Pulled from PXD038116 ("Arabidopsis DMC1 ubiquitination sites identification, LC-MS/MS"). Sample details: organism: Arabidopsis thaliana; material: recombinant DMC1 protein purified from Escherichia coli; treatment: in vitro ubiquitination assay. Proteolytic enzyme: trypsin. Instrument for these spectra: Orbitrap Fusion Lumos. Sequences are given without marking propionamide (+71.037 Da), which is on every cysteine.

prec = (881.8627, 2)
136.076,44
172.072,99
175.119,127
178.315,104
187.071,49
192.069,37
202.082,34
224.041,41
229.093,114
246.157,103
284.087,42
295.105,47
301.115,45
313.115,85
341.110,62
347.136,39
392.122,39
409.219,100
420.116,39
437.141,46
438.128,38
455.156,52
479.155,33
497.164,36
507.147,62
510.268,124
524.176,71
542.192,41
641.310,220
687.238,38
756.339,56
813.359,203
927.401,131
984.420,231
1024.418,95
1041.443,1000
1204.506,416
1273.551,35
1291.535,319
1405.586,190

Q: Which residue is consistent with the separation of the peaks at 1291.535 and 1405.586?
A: Observed 114.051, residue mass 114.043, matched to asparagine (N).

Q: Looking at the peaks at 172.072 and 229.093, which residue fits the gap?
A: The gap amounts to 57.021; the matching residue is glycine (G) at residue mass 57.021.

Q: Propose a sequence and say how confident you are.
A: GNGENSYGGNGDMTYAR
Chance of being right: 0.99

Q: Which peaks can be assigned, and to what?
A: 136.076 = Imm-Y | 172.072 = b2 | 175.119 = y1 | 187.071 = int GE | 202.082 = int NS | 229.093 = b3 | 246.157 = y2 | 301.115 = int NGE | 341.110 = b4-NH3 | 409.219 = y3 | 455.156 = b5-NH3 | 510.268 = y4 | 641.310 = y5 | 756.339 = y6 | 813.359 = y7 | 927.401 = y8 | 984.420 = y9 | 1024.418 = y10-NH3 | 1041.443 = y10 | 1204.506 = y11 | 1291.535 = y12 | 1405.586 = y13

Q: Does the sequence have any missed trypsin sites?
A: None.